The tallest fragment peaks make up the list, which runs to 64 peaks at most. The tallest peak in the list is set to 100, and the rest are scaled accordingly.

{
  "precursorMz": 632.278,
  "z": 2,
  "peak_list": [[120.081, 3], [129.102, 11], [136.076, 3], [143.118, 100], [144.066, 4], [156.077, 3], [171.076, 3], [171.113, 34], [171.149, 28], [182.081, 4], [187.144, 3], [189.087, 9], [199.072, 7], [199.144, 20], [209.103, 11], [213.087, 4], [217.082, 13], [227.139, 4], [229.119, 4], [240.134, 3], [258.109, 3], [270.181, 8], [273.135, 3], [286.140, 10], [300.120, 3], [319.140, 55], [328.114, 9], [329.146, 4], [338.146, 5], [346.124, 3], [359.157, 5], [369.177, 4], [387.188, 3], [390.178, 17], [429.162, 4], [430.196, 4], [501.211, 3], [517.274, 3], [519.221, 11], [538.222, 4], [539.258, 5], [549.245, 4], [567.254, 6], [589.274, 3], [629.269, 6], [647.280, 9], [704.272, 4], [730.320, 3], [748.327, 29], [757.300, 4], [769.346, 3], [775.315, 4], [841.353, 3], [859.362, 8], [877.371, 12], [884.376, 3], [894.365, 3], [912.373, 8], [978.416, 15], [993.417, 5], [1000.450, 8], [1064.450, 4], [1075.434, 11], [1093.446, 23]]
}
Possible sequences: {"GIDTETQEAHY": "99%"}
Elemental formula: C53H78N14O22
Theoretical neutral mass: 1262.5415 Da
Explained intensity: 72%
Bonds covered: 9 of 10
From protein: RuvB-like 1 (ruvb-1, O17607)
Taxon: Caenorhabditis elegans
Precursor neutral mass: 1262.541 Da
Order taken from the database: G1-I2
Fragment assignments:
Imm-Y: 136.076
a2: 143.118
b2: 171.113
y1: 182.081
int DT-CO: 189.087
int DT-H2O: 199.072
int AH: 209.103
int DT: 217.082
int ID: 229.119
int QE: 258.109
b3: 286.140
y2: 319.140
int DTE-H2O: 328.114
int QEA: 329.146
int EAH: 338.146
int DTE: 346.124
int ETQ: 359.157
b4-H2O: 369.177
b4: 387.188
y3: 390.178
int TQEA: 430.196
y4-H2O: 501.211
y4: 519.221
y9-H2O²⁺: 538.222
y5-H2O: 629.269
y5: 647.280
y6-H2O: 730.320
y6: 748.327
y7-H2O: 859.362
y7: 877.371
y8: 978.416
y9-H2O: 1075.434
y9: 1093.446

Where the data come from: The specimen is from Caenorhabditis elegans. Recorded for this sample: strain: syp-4::ha(ie29); gfp::cosa-1(meIs8); genotype: HA-tagged SYP-4, GFP-tagged COSA-1; material: meiotic nuclei from germline; time: young adult (48 hours after L1); medium: peptone-enriched nematode growth medium with E. coli OP50; treatment: bait: anti-HA antibody (SYP-4::HA); extract: anti-HA immunoprecipitation, in-gel digestion. Digested with chymotrypsin.